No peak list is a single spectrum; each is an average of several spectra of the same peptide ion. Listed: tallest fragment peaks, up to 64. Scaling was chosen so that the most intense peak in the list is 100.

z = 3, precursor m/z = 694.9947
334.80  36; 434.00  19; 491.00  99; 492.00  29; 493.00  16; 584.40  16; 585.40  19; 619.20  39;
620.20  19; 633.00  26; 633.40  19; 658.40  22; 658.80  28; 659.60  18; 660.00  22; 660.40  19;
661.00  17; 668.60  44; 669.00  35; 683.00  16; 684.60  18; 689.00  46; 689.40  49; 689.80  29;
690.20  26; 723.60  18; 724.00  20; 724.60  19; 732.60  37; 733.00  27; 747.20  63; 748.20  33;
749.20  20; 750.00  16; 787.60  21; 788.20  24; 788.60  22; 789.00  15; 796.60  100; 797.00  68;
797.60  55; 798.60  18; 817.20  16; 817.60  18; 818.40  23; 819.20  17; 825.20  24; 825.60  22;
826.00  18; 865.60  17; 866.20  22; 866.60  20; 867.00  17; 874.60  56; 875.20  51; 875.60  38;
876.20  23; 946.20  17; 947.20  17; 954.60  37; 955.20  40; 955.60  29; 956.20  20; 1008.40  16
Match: KTQNIYEMQEAGAQGVC[Carbamidomethyl]R
Confidence: almost certain
Not ruled out: none
Chemical formula: C85H139N27O30S2; Share of listed intensity explained: 38%
Peak labels: b14++ = 796.60 | y4 = 491.00 | y7 = 747.20 | b16++ = 874.60 | p-H2O+++ = 689.00 | b17++ = 955.20 | y5 = 619.20 | b13++ = 732.60 | y2 = 334.80 | b11++ = 669.00 | y4 M+1 = 492.00 | b15++ = 825.20 | y8 = 818.40 | y3 = 434.00 | b10++ = 633.40 | y5 M+1 = 620.20 | b8 = 1008.40

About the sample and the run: organism=Danio rerio. Peptides were fragmented with CID. MS2 resolution: low (0.5 m/z tolerance).